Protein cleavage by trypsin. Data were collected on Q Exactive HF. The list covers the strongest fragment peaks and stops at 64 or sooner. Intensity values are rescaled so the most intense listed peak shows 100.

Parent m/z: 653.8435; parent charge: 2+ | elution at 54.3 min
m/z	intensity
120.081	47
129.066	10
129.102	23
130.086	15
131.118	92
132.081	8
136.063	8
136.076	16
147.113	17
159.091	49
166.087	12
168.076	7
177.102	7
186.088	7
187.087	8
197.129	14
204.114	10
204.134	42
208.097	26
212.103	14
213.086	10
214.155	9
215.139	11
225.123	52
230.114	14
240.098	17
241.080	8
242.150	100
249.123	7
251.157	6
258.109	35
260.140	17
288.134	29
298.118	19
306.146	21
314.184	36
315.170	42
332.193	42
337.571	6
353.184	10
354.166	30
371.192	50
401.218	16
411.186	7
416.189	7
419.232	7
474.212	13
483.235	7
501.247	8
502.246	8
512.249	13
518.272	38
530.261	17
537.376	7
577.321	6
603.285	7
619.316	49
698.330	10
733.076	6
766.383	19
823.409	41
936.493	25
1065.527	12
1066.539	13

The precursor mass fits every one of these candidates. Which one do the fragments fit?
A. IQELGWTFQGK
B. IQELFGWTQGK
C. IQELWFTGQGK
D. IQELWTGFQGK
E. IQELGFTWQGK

Best fit: E

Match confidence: secure, 99%
Explained peaks: 147.11 y1 +K, 204.13 y2 +G, 332.19 y3 +Q, 518.27 y4 +W, 619.32 y5 +T, 766.38 y6 +F, 823.41 y7 +G, 936.49 y8 +L, 1065.53 y9 +E, 242.15 b2 +IQ, 371.19 b3 +E, 129.10 y1-H2O, 130.09 y1-NH3, 314.18 y3-H2O, 501.25 y4-NH3, 225.12 b2-NH3, 353.18 b3-H2O, 354.17 b3-NH3, 214.16 a2, 186.09 QG internal, 230.11 QE-CO internal, 240.10 QE-H2O internal, 249.12 FT internal, 258.11 QE internal, 260.14 TW-CO internal, 288.13 TW internal, 306.15 GFT internal, 120.08 Imm-F, 159.09 Imm-W, 1066.54 y9 isotope